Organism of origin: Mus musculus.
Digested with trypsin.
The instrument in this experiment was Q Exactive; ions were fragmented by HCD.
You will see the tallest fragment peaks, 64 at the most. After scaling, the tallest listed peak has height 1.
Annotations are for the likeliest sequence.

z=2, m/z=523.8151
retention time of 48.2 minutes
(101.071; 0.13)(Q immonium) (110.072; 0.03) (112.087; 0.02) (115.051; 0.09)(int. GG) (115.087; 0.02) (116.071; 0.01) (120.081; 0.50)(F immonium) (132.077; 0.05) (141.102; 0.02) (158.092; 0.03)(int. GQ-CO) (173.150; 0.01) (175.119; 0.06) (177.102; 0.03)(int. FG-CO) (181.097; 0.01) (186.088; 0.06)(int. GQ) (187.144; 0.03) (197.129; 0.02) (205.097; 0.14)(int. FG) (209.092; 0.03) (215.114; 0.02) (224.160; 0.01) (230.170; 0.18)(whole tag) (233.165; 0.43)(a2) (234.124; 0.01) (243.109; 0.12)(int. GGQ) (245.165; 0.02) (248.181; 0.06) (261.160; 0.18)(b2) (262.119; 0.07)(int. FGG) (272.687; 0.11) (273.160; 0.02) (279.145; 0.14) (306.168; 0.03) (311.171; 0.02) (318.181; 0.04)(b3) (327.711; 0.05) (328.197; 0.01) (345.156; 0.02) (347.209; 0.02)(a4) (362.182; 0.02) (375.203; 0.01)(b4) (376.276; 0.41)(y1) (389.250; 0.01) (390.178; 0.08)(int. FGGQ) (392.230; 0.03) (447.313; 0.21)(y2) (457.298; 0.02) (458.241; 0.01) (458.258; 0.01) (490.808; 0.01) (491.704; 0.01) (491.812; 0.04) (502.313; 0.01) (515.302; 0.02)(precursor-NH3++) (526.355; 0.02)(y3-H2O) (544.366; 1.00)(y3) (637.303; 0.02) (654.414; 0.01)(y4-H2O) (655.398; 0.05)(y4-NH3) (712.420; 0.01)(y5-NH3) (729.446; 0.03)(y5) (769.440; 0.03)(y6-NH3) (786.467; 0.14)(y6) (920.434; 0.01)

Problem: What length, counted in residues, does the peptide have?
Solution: 8 amino acid residues.

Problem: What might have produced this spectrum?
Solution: IFGGQPAK(tmt) 99%